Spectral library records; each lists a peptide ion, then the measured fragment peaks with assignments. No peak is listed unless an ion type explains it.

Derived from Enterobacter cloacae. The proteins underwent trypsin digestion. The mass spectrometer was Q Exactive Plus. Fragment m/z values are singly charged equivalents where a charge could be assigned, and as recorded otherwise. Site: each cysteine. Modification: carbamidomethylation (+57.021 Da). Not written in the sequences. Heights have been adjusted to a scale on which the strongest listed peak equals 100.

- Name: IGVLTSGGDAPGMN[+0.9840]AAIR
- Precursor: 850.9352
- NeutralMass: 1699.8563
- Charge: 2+
129.102: 9 int GV-CO
143.118: 3 a2
157.096: 2 int GV
157.133: 3 int AI-CO
158.093: 2 y1-NH3
171.113: 16 b2
175.119: 25 y1
185.129: 6 int AI
185.165: 3 int VL-CO
187.144: 3 int LT-CO
197.128: 9 int LT-H2O
213.159: 6 int VL
215.139: 17 int LT
270.182: 63 b3
288.203: 6 y2
355.269: 5 a4
359.241: 6 y3
371.230: 8 int GVLT
383.268: 3 b4
430.279: 88 y4
466.301: 6 b5-H2O
484.320: 5 b5
545.307: 19 y5
553.335: 2 b6-H2O
733.369: 4 y7
830.420: 100 y8
842.429: 2 p-NH3^2+
871.445: 2 b10
901.457: 62 y9
1016.491: 6 y10
1073.505: 20 y11
1130.528: 64 y12
1199.550: 6 y13-H2O
1217.561: 85 y13
1300.583: 3 y14-H2O
1318.610: 89 y14
1431.702: 7 y15
END
Assignment confidence: 99%